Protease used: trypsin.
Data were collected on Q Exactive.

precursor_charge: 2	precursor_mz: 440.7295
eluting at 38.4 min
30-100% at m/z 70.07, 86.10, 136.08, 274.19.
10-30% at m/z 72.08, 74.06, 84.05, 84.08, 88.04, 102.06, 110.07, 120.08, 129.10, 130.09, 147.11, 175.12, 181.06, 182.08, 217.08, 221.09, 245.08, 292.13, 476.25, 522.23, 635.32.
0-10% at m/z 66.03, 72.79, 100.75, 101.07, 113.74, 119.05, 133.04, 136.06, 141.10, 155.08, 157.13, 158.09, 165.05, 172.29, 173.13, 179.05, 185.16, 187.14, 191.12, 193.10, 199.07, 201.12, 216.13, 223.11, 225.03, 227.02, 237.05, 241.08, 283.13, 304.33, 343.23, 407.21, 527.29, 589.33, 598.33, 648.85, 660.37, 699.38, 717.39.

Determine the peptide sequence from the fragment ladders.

Precursor: m/z 440.7295; charge: 2+; neutral mass: 879.444 Da.

We read the y series from the C-terminus, starting from water plus a proton (19.018):
y1 175.12: +156.10 = R
y2 274.19: +99.07 = V
y4 476.25: +202.06 = a gap (could be A + M, or D + S, in either order)
y5 589.33: +113.08 = L/I
y6 660.37: +71.04 = A
y7 717.39: +57.02 = G
What remains between the final y ion and the whole peptide (MH+)? 163.06 = Y

For the b series, read from the N-terminus and start from a proton (1.007):
b2 221.09: +220.08 = a gap (could be G + Y, in either order)
b3 292.13: +71.04 = A

So far the sequence reads YGAL[202.06]VR, with masses in place of the unread parts. Read L as L or I.

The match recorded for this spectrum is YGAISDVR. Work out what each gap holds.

202.06 Da is SD, whose residues add up to 202.059.
Total: 879.445 Da calculated, 879.444 Da from the precursor.

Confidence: 0.99
Explained peaks: y1 = 175.12, y2 = 274.19, y4 = 476.25, y5 = 589.33, y6 = 660.37, y7 = 717.39, b2 = 221.09, b3 = 292.13, y1-NH3 = 158.09, y7-H2O = 699.38, a2 = 193.10, int. IS-CO = 173.13, int. IS = 201.12, Imm-V = 72.08, Imm-L/I = 86.10, Imm-D = 88.04, Imm-Y = 136.08